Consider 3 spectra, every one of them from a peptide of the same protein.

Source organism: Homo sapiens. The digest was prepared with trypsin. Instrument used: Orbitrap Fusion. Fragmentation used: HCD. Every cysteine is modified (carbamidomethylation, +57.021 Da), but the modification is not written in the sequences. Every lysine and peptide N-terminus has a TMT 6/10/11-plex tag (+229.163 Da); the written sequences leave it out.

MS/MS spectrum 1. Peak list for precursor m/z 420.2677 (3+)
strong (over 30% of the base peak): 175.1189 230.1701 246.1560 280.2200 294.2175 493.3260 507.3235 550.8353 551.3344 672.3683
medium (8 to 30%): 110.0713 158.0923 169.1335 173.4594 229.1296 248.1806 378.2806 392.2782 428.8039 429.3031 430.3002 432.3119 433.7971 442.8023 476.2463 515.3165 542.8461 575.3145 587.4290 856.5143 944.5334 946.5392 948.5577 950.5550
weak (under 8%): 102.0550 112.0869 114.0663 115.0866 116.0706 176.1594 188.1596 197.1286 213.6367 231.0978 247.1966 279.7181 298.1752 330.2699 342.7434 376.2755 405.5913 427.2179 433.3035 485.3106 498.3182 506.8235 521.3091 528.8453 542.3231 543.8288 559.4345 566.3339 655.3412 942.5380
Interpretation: KPVTEAR (99%)
Fragment assignments:
y2	246.1560
y6	672.3683
b5++	507.3235
intact tag	230.1701
y1	175.1189
b1++	294.2175
b4++	442.8023
b3++	392.2782
y4	476.2463
y1-NH3	158.0923
b6++	542.8461
b1	587.4290
y2-NH3	229.1296
y5	575.3145
b4-H2O++	433.7971
int PV-CO	169.1335
y6-NH3	655.3412
imm. R-NH3	112.0869
int PV	197.1286
a1	559.4345
int PVTE	427.2179
int PVT	298.1752
imm. E	102.0550
int TE	231.0978
b5-H2O++	498.3182
b2++	342.7434

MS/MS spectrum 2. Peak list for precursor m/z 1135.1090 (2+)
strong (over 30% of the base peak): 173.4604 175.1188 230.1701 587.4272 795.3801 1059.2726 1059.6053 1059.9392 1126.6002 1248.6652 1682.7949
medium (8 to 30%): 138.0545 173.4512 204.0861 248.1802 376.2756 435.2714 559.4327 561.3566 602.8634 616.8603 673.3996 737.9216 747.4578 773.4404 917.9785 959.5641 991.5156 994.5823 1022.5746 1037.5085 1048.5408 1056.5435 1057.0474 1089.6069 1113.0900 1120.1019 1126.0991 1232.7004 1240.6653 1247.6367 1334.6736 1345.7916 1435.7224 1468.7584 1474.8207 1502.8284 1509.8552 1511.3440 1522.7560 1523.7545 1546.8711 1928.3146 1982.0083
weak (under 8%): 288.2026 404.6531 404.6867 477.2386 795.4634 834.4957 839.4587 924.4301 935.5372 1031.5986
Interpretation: KCSTSPLLEACEFLR (99%)
Fragment assignments:
intact tag	230.1701
p-NH3++	1126.6002
y6	795.3801
b1	587.4272
y1	175.1188
y14	1682.7949
b5	1022.5746
y10	1247.6367
b9	1474.8207
p-H2O++	1126.0991
y11	1334.6736
y13 isotope	1523.7545
b13++	991.5156
y3	435.2714
b10++	773.4404
b12++	917.9785
y13	1522.7560
y8	1037.5085
b9++	737.9216
b7	1232.7004
a1	559.4327
y12	1435.7224
b7++	616.8603
b8++	673.3996
b2	747.4578
b13	1982.0083
b8	1345.7916
b4	935.5372
b3	834.4957
y7	924.4301
y2	288.2026

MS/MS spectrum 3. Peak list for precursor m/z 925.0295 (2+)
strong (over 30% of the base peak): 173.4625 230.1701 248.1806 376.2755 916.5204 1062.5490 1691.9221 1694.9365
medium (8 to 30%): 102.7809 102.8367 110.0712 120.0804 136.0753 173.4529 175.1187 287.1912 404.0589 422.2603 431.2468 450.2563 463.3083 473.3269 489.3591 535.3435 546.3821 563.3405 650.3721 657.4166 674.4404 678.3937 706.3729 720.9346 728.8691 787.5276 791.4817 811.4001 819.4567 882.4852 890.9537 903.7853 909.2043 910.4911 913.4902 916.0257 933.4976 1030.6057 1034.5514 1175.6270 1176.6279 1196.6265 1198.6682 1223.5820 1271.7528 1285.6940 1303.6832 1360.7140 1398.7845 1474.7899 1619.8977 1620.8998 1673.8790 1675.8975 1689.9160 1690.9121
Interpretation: GGSFQLNELQGLK (99%)
Fragment assignments:
intact tag	230.1701
y1	376.2755
p-NH3++	916.5204
b8	1062.5490
y8-H2O++	563.3405
y3	546.3821
y4	674.4404
b9 isotope	1176.6279
b6	819.4567
b5	706.3729
b1	287.1912
b10	1303.6832
y7	1030.6057
p-H2O++	916.0257
b9	1175.6270
y2	489.3591
y5	787.5276
b7	933.4976
b11	1360.7140
a8	1034.5514
y9	1271.7528
y4-NH3	657.4166
imm. F	120.0804
b3	431.2468

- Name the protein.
  Lactotransferrin (LTF, P02788).

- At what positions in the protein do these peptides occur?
  GGSFQLNELQGLK (120-132), KPVTEAR (600-606), KCSTSPLLEACEFLR (695-709).

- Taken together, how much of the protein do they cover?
  35 of the 710 residues, or 5%.